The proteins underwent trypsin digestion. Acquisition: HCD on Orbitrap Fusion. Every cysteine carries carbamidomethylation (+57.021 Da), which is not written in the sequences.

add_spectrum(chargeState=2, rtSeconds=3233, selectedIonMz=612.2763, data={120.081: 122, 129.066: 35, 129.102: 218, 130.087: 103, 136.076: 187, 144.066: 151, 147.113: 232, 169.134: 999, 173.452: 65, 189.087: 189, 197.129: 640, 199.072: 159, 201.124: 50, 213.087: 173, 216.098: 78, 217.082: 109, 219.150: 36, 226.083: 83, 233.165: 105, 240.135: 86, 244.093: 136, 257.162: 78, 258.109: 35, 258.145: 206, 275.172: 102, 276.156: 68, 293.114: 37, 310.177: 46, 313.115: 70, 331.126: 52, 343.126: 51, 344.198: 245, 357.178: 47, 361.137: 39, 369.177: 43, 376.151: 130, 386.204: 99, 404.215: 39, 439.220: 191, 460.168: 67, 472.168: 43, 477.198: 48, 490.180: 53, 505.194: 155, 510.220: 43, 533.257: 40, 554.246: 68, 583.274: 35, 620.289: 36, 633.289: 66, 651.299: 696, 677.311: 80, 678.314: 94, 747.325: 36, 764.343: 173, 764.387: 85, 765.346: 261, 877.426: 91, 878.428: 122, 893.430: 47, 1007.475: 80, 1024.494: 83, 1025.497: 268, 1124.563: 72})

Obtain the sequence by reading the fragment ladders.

The precursor ion at m/z 612.2763 carries charge 2+, so its neutral mass is 1222.538 Da.

Reading the y ions from the C-terminus, with water plus a proton (19.018) as the start:
y1 147.113: +128.095 = K
y2 276.156: +129.043 = E
y3 439.220: +163.064 = Y
y4 554.246: +115.026 = D
y5 651.299: +97.053 = P
y6 764.387: +113.088 = L/I
y7 893.430: +129.043 = E
y8 1007.475: +114.045 = N
What remains between the final y ion and the whole peptide (MH+)? 216.07 = perhaps D + T, or E + S (order unknown)

b ladder from the N-terminus, baseline proton = 1.007:
b2 217.082: +216.075 = perhaps D + T, or E + S (order unknown)
b3 331.126: +114.044 = N
b4 460.168: +129.042 = E

Result: (216.075 Da)NELPDYEK, incomplete where a mass is shown. Any L could be I.

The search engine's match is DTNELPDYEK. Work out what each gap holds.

216.075 = DT (calculated 216.075)
Peptide mass: 1222.535 Da (calculated).

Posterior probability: 99%
Interpreted peaks: 147.113 [y1], 276.156 [y2], 439.220 [y3], 554.246 [y4], 651.299 [y5], 764.387 [y6], 893.430 [y7], 1007.475 [y8], 217.082 [b2], 331.126 [b3], 460.168 [b4], 129.102 [y1-H2O], 130.087 [y1-NH3], 258.145 [y2-H2O], 633.289 [y5-H2O], 199.072 [b2-H2O], 313.115 [b3-H2O], 189.087 [a2], 357.178 [int. NEL], 376.151 [int. PDY], 505.194 [int. PDYE], 136.076 [immonium Y]